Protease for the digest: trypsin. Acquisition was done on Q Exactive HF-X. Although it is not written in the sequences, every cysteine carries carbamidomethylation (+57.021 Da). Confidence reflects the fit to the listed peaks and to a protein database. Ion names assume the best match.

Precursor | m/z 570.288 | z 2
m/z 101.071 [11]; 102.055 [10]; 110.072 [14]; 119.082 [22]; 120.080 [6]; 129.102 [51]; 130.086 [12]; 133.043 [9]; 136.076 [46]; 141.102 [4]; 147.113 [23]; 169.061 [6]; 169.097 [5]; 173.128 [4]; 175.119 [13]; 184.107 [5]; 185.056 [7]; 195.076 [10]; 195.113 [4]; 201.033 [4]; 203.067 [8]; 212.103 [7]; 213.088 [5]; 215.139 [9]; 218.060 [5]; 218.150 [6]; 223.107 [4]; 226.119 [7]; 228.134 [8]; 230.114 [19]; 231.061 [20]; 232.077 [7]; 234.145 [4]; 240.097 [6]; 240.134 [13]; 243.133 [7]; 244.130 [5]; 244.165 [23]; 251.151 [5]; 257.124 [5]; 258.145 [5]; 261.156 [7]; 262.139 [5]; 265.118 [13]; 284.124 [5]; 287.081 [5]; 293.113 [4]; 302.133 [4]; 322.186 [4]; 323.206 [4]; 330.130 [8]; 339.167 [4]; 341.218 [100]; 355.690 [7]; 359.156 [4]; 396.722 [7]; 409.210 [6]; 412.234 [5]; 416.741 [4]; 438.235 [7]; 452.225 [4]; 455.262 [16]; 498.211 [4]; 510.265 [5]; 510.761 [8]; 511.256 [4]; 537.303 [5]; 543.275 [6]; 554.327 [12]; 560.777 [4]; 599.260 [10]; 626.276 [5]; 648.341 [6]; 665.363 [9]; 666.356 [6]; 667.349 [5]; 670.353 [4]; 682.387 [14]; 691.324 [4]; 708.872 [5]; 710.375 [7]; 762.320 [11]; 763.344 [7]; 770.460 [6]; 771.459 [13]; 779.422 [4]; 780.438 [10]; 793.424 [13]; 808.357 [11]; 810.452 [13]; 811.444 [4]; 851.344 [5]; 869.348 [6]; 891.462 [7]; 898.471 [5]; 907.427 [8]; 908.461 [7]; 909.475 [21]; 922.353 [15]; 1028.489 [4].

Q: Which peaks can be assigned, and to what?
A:
m/z 341.22: y3
m/z 129.10: y1-H2O
m/z 147.11: y1
m/z 244.17: y2
m/z 231.06: b2
m/z 455.26: y4
m/z 682.39: y6
m/z 810.45: y7
m/z 793.42: y7-NH3
m/z 554.33: y5
m/z 130.09: y1-NH3
m/z 101.07: immonium Q
m/z 665.36: y6-NH3
m/z 330.13: b3
m/z 203.07: a2
m/z 438.24: y4-NH3
m/z 537.30: y5-NH3
m/z 323.21: y3-H2O
m/z 302.13: a3

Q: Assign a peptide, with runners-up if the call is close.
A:
- DDVQQVNPPK (99%)

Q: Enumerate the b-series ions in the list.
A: b2 and b3.

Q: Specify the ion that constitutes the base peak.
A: The signal at m/z 341.218 is annotated y3: the last 3 residues (PPK), charge 1+.

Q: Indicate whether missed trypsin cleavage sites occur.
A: Missed sites: 0.

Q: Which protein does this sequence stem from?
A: Myosin heavy chain (DPMN_036159, A0A9D4MD52, Dreissena polymorpha), residues 74 to 83.